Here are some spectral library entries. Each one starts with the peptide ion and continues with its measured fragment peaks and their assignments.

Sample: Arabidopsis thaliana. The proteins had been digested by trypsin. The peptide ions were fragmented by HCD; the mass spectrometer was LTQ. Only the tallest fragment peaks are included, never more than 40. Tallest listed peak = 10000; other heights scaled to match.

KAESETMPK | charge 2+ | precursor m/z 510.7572
129.102=10000 y1-H2O, 244.165=6709 y2, 251.149=5957, 147.112=4568 y1, 110.071=3418,
272.171=3330, 136.075=3027, 388.208=2969, 892.406=2446 y8, 535.298=2238,
310.175=2092, 502.245=1926 precursor-NH3^2, 395.202=1824, 130.086=1702 y1-NH3, 709.832=1663,
173.092=1610, 633.272=1509, 226.154=1508 y2-H2O, 821.369=1421 y7, 260.196=1415,
166.061=1360, 223.155=1331, 175.119=1296, 397.209=1294, 231.096=1263,
501.756=1212, 755.349=1161, 370.198=1141, 672.357=1109, 336.682=1089,
235.144=1063, 777.341=1063 b7, 701.325=991, 101.071=955, 251.105=952,
692.326=908 y6, 364.232=849, 217.081=839, 173.128=804, 189.086=797
Est. probability: 0.99

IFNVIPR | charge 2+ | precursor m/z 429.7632
359.028=10000, 120.081=5713 imm. F, 199.180=5518, 598.367=4917 y5, 233.164=3281 a2,
129.102=3035, 745.433=3020 y6, 630.385=2981, 744.434=2869, 147.113=2739,
175.119=2708 y1, 201.123=2534, 341.017=2135, 629.398=1943, 136.076=1897,
227.175=1835, 242.150=1708, 149.045=1544, 173.128=1506, 130.086=1489,
157.133=1466, 229.118=1465, 389.240=1434, 272.171=1293 y2, 167.055=1232,
159.091=1153, 385.256=1061 y3, 401.286=1050, 185.128=1033, 261.159=1016 b2,
258.146=975, 530.331=974, 484.329=964 y4, 255.145=956 y2-NH3, 110.071=928,
355.233=908, 133.086=849, 156.077=817, 288.202=750, 183.149=748
Est. probability: 0.99